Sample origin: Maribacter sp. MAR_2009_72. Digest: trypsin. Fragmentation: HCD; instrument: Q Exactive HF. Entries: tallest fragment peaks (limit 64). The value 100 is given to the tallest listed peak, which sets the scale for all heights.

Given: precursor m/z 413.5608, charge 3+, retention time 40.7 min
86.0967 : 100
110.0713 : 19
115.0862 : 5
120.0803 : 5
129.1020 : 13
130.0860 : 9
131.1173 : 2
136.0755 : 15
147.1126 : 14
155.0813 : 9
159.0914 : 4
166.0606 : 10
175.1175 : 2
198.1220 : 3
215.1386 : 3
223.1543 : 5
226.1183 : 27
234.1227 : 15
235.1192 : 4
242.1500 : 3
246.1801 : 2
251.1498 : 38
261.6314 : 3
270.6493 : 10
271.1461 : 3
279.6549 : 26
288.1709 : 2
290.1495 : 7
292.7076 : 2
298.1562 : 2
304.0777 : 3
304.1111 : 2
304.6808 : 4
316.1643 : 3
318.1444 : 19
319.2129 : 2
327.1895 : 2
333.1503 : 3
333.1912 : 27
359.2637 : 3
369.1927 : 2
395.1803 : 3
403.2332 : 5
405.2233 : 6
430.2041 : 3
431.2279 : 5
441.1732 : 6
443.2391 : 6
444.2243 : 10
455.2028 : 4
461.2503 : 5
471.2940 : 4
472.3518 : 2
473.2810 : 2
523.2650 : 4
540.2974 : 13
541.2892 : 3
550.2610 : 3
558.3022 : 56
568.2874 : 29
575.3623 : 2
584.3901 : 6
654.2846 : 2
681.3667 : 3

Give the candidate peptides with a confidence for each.
IHPGYLPQWK
ID confidence: secure

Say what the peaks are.
147.1126 y1
333.1912 y2
461.2503 y3
558.3022 y4
279.6549 y4^2+
251.1498 b2
405.2233 b4
568.2874 b5
681.3667 b6
129.1020 y1-18
130.0860 y1-17
316.1643 y2-17
443.2391 y3-18
444.2243 y3-17
223.1543 a2
155.0813 internal PG
198.1220 internal PQ-28
226.1183 internal PQ
235.1192 internal HP
318.1444 internal PGY
431.2279 internal PGYL
455.2028 internal HPGY
86.0967 immonium L/I
110.0713 immonium H
136.0755 immonium Y
159.0914 immonium W